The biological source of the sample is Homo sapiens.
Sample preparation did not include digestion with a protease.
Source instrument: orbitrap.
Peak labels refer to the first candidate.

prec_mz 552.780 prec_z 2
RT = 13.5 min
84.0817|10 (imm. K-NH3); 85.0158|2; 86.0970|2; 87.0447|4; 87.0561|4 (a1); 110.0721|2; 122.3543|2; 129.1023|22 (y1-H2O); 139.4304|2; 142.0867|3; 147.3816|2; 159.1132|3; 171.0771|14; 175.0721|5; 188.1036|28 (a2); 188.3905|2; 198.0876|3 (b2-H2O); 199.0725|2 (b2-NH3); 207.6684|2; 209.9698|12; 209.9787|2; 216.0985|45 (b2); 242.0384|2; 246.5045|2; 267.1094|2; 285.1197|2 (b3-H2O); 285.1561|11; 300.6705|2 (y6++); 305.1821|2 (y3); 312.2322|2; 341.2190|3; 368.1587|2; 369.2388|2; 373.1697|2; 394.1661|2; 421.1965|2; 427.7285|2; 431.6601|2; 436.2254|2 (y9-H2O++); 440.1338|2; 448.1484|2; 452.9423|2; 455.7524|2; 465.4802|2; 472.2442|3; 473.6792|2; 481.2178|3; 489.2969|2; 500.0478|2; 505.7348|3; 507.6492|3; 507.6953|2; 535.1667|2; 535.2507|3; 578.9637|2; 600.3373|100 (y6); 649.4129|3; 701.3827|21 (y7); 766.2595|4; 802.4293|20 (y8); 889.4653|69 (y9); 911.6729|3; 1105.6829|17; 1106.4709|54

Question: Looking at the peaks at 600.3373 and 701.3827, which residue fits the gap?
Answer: With a residue mass of 101.0477, threonine (T) matches the gap of 101.0454.

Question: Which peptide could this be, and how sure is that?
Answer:
1) NTSTTPPTSAK, confident

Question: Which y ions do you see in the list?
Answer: y3, y6, y7, y8 and y9.

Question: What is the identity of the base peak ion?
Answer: Peak at m/z 600.3373, assigned y6: the last 6 residues (PPTSAK), charge 1+.

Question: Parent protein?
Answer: Cullin-4B (CUL4B, Q13620), residues 45 to 55.